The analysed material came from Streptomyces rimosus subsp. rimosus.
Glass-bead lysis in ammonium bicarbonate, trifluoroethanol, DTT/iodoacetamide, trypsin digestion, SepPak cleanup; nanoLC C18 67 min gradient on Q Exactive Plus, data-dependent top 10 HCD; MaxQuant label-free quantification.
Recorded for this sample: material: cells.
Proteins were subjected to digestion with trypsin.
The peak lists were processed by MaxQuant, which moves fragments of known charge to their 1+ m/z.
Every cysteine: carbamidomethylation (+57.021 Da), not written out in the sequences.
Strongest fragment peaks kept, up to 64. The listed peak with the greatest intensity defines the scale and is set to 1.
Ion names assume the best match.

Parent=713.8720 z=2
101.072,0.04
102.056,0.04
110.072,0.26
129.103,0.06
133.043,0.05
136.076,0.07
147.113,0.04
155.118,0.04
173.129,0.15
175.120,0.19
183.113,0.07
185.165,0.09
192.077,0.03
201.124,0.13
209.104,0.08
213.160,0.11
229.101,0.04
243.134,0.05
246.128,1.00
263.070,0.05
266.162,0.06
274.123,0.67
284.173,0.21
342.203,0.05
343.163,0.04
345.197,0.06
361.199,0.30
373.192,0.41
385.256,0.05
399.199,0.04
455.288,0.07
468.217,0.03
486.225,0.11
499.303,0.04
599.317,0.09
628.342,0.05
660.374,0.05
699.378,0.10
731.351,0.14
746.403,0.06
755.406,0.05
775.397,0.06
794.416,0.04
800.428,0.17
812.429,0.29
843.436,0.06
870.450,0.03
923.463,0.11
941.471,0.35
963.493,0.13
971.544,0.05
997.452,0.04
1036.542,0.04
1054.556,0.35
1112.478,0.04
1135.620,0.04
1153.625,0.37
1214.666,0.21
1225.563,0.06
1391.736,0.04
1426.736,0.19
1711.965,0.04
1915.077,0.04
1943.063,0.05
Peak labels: y1 (147.113), y2 (284.173), y3 (399.199), y5 (599.317), y7 (755.406), y8 (812.429), y9 (941.471), y10 (1054.556), y11 (1153.625), b2 (274.123), b3 (373.192), y1-H2O (129.103), y2-H2O (266.162), y4-H2O (468.217), y8-H2O (794.416), y9-H2O (923.463), y10-H2O (1036.542), y11-H2O (1135.620), a1 (133.043), a2 (246.128), a3 (345.197), precursor (1426.736), IS-CO internal (173.129), IS-H2O internal (183.113), IV-CO internal (185.165), IS internal (201.124), IV internal (213.160), IE internal (243.134), VIE internal (342.203), EGGV internal (343.163), IVIE internal (455.288), imm(E) (102.056), imm(H) (110.072)
Top candidate: CIVIEGGVISDHK
ID confidence: almost certain
Mods: only the fixed ones; Formula: C61H103N17O20S; Precursor error: +0.6 ppm; Explained intensity: 69%; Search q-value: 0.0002; Protein: Pyruvate kinase (pyk1, A0ABY3YYB1); Residues: 142-154; Observed mass: 1425.729 Da; Order not shown by the fragments: C1-I2, G7-V8, I9-S10